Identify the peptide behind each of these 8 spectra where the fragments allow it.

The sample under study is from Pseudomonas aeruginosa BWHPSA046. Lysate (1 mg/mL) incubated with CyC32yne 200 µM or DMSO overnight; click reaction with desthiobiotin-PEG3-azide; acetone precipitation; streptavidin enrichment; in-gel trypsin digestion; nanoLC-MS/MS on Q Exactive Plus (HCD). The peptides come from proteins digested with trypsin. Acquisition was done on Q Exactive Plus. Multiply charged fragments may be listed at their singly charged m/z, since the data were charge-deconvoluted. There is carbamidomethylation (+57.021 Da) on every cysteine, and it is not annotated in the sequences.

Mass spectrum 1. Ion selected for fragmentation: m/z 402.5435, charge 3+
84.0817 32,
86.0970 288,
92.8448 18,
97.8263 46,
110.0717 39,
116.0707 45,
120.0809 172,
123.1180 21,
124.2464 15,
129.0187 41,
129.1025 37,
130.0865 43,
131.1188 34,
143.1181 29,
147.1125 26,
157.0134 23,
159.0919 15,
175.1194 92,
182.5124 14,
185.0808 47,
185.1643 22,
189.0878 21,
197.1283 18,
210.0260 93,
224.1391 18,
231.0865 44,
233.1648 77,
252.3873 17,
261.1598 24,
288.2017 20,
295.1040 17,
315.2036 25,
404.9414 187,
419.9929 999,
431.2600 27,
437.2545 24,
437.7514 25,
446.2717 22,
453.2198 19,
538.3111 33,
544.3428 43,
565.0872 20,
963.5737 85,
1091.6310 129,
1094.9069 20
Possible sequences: unidentified

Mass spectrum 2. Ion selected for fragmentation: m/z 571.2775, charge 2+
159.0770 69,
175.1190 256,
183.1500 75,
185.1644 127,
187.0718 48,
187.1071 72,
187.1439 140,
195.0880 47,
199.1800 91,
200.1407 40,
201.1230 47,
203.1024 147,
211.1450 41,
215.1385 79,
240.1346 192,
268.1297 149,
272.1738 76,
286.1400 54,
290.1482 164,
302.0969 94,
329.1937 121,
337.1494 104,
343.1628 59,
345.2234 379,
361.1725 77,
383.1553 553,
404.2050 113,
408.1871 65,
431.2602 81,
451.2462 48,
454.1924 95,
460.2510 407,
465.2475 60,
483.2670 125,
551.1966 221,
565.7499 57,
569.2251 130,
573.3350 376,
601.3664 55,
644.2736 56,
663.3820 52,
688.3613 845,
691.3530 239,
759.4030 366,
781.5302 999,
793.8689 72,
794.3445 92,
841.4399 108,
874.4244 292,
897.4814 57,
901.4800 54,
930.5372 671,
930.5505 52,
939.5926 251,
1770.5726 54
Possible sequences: no confident match

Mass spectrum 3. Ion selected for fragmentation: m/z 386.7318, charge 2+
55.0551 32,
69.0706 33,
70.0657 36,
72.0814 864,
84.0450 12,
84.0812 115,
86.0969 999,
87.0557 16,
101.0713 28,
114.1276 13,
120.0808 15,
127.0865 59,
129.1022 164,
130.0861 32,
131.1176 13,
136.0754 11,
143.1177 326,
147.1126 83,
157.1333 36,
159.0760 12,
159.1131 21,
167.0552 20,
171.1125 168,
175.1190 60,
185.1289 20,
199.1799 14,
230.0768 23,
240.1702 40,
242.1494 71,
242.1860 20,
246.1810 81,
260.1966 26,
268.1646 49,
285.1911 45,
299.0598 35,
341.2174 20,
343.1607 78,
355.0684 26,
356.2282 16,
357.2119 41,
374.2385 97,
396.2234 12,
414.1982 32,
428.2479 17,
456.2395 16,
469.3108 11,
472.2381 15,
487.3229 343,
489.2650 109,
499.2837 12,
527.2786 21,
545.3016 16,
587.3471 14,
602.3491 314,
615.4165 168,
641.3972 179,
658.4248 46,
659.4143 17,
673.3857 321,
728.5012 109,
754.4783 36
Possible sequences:
  VAIDNLK (strong)
PTMs: none; Source protein: UDP-2,3-diacetamido-2,3-dideoxy-D-glucuronate 2-epimerase (wbpI, G3XD61)
Peak identities:
y1+	147.11
y2+	260.20
y3+	374.24
y4+	489.27
y5+	602.35
y6+	673.39
b2+	171.11
y1-H2O+	129.10
y1-NH3+	130.09
y2-H2O+	242.19
y3-H2O+	356.23
y3-NH3+	357.21
y4-NH3+	472.24
a2+	143.12
internal AI-CO	157.13
internal AI	185.13
internal DN	230.08
internal IDN	343.16
internal AIDN	414.20
imm. V	72.08
imm. K-NH3	84.08
imm. L/I	86.10
imm. N	87.06

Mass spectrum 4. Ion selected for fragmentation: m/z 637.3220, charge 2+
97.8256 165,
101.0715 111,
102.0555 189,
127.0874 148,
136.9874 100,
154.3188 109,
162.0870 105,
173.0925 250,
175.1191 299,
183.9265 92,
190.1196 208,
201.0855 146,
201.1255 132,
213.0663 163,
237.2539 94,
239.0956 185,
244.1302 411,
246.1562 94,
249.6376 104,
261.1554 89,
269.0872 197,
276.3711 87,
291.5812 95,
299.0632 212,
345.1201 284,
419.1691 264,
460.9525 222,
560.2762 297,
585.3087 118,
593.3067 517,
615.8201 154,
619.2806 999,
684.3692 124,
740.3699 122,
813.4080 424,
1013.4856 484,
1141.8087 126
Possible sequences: none found

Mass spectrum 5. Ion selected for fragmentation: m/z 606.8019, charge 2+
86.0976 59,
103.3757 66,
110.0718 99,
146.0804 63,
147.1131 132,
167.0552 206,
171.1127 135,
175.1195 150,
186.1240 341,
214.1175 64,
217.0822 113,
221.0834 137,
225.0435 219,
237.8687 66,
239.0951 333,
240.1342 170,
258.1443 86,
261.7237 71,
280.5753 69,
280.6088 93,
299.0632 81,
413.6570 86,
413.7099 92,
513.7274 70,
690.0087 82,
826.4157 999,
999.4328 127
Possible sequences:
  VASEPSPNAGAGR (moderate)
Peak identities:
y1+	175.12
y9+	826.42
y9++	413.71
b2+	171.11
b3+	258.14
b3-H2O+	240.13

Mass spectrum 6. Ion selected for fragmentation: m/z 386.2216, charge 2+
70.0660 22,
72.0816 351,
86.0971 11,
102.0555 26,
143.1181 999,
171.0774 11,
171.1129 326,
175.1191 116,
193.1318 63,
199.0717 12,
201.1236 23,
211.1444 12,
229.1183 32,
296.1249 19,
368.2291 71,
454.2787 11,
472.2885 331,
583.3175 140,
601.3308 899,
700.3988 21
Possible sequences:
  AVESPLR (moderate)
Peak identities:
y1+	175.12
y4+	472.29
y5+	601.33
y6+	700.40
b2+	171.11
y3-NH3+	368.23
y4-H2O+	454.28
y5-H2O+	583.32
a2+	143.12
internal VE-CO	201.12
internal PL	211.14
internal VE	229.12
imm. P	70.07
imm. V	72.08
imm. L/I	86.10
imm. E	102.06

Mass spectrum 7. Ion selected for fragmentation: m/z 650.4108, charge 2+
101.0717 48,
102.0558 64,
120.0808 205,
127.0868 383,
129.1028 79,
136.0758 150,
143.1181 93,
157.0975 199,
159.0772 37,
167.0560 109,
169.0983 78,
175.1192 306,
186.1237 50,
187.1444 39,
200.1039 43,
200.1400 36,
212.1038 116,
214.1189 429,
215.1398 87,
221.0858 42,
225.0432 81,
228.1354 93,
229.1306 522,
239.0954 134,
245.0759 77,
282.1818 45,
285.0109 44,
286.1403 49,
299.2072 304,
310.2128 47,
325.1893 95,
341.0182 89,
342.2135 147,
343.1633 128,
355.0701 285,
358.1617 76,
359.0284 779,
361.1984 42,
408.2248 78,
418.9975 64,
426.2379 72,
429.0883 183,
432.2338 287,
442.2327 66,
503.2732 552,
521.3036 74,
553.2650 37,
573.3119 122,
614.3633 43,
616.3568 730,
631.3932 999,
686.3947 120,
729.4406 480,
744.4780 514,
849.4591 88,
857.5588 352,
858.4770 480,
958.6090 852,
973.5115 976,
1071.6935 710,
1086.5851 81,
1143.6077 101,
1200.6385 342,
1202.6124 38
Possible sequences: no peptide assigned

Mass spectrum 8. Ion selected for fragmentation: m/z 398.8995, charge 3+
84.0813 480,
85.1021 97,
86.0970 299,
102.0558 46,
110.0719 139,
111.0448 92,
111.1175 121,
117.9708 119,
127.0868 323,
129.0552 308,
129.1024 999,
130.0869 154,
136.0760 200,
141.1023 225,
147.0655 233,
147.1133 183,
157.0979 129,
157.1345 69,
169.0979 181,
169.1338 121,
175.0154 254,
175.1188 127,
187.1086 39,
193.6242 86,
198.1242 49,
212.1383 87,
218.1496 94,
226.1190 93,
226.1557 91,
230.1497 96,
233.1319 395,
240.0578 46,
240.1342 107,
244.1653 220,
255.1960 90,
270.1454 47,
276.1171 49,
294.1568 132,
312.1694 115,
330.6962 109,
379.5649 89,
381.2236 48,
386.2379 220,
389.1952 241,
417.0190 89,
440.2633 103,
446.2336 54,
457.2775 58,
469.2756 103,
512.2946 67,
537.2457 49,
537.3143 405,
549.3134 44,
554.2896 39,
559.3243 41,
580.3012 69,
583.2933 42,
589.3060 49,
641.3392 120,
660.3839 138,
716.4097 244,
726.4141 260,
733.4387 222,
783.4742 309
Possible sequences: not identified